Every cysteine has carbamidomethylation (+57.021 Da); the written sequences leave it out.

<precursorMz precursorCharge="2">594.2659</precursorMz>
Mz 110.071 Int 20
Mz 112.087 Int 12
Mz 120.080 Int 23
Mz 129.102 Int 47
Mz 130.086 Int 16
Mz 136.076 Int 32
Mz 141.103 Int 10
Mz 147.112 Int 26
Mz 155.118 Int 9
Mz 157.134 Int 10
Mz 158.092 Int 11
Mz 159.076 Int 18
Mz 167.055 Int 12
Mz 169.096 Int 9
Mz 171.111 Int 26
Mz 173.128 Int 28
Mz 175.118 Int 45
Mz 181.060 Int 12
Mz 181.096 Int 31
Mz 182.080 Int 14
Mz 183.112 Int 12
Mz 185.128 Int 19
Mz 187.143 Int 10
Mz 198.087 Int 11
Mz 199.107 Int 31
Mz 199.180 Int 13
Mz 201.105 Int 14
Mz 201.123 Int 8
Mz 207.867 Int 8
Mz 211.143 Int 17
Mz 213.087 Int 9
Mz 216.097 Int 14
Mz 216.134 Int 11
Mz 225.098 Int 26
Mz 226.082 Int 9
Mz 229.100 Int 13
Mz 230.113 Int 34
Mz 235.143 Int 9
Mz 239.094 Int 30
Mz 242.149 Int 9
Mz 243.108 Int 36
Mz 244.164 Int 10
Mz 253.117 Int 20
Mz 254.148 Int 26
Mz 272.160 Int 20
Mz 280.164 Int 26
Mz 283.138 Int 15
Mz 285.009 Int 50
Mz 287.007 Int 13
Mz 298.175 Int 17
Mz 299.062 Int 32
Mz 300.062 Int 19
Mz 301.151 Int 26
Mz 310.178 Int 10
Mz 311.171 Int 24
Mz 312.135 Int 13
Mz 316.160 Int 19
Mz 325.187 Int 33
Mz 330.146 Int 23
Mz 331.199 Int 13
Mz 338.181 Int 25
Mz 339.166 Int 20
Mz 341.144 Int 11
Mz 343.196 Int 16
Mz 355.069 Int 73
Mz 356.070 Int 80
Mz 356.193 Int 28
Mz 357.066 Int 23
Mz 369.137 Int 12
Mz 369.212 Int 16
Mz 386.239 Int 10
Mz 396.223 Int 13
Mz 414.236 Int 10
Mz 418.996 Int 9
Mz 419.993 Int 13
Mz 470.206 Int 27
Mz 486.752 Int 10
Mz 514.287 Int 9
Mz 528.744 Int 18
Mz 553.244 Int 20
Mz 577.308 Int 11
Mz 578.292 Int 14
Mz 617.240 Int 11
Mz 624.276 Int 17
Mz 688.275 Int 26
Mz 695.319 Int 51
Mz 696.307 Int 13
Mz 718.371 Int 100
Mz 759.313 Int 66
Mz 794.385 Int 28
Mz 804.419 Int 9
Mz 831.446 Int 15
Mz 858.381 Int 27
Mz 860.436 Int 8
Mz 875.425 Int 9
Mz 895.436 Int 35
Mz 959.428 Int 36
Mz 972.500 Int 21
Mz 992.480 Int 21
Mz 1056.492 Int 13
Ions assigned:
129.102: y1-18
130.086: y1-17
136.076: Imm-Y
147.112: y1
201.105: a2
229.100: b2
310.178: y2
312.135: b3-18
330.146: b3
470.206: y3
528.744: y9^2+
553.244: y4-64
617.240: y4
624.276: y5-64
688.275: y5
695.319: y6-64
759.313: y6
794.385: y7-64
858.381: y7
895.436: y8-64
959.428: y8
992.480: y9-64
1056.492: y9
Peptide candidates:
1. MPTVAAM[+15.9949]CYK - 99%
Mods: oxidation on M7
Elemental formula: C50H82N12O15S3
Theoretical neutral mass: 1186.5185 Da
Precursor mass error: -1.0 ppm
Bond coverage: 9 of 9
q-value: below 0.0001
Order not fixed by the main ion series: none

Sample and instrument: Proteins were digested with trypsin. The peptide ions were fragmented by HCD; the mass spectrometer was Q Exactive.